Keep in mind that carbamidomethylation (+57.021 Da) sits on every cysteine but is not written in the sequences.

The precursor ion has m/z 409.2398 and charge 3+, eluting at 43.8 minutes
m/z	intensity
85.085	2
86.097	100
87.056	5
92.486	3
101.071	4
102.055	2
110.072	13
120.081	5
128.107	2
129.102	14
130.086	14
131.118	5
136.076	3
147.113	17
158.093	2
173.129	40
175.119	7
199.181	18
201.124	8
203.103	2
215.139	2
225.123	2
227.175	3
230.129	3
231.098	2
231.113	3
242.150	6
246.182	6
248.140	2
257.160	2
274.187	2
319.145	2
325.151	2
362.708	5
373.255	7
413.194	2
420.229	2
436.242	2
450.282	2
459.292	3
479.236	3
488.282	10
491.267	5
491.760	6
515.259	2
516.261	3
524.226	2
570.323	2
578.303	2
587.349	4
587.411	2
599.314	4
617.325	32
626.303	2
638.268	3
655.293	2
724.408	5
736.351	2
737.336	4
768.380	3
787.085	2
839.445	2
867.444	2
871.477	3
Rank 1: LLQFHQNVVK
Est. probability: 0.99
PTMs: none
Monoisotopic mass: 1224.6979 Da
Share of listed intensity explained: 65%
Bonds covered: 8 of 9
Source protein: Glutathione S-transferase LANCL1 (lancl1, A0A8P4FVB0)
Species: Dicentrarchus labrax
Fragment annotation: y_1 147.11, y_2 246.18, y_3++ 173.13, y_4 459.29, y_5 587.35, y_6 724.41, y_6++ 362.71, y_7 871.48, y_7++ 436.24, b_2 227.18, y_1-H2O 129.10, y_1-NH3 130.09, y_5-NH3 570.32, y_8-NH3++ 491.76, a_2 199.18, int(LQ) 242.15, int(QFH) 413.19, int(HQNV) 479.24, immonium L/I 86.10, immonium N 87.06, immonium Q 101.07, immonium H 110.07, immonium F 120.08

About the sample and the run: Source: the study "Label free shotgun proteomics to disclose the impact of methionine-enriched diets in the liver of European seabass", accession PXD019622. The sample was prepared from Dicentrarchus labrax. The sample: material: liver; time: 85 days of feeding. Protease used: trypsin. The instrument used was Q Exactive.